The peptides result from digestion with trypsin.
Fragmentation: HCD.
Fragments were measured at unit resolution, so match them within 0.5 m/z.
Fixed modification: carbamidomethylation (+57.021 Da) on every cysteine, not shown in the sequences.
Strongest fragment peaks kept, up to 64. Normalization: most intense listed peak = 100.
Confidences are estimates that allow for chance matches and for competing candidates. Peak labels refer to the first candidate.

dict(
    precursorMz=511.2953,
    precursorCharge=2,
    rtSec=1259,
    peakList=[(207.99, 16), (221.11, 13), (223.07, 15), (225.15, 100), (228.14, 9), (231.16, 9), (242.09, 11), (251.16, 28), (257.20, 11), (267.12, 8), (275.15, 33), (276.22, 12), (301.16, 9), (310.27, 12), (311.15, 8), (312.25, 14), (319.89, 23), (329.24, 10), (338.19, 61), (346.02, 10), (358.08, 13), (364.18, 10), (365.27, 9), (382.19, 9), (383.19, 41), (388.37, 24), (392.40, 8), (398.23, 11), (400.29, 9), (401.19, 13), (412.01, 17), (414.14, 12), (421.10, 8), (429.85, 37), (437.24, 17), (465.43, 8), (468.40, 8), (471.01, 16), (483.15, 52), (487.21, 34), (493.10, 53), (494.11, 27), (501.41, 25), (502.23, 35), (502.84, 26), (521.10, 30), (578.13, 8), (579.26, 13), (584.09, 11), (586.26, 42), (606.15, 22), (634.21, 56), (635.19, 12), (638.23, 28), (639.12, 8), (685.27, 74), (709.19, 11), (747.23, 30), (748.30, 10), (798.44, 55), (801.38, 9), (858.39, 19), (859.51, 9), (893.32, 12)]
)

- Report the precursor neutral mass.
  The m/z less the proton mass (1.00728), all multiplied by 2, is 1020.576 Da.

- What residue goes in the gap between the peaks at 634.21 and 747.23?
  Here the gap is 113.02, a match for leucine or isoleucine (L/I) with its residue mass of 113.08.

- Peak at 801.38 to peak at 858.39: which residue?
  Subtraction gives 57.01, which matches the residue mass of glycine (G) (57.02).

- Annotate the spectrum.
  * 221.11 = b2
* 251.16 = y4++
* 257.20 = y2-H2O
* 275.15 = y2
* 388.37 = y3
* 401.19 = y6++
* 429.85 = y7++
* 501.41 = y4
* 502.23 = prec-H2O++
* 521.10 = b4
* 634.21 = b5
* 635.19 = b5 isotope
* 638.23 = y5
* 639.12 = y5 isotope
* 747.23 = b6
* 748.30 = b6 isotope
* 801.38 = y6
* 858.39 = y7
* 859.51 = y7 isotope

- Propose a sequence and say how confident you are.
  YGYHIIKK
Assignment confidence: 99%
Runners-up: n/a

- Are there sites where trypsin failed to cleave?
  1, on the C-terminal side of K7.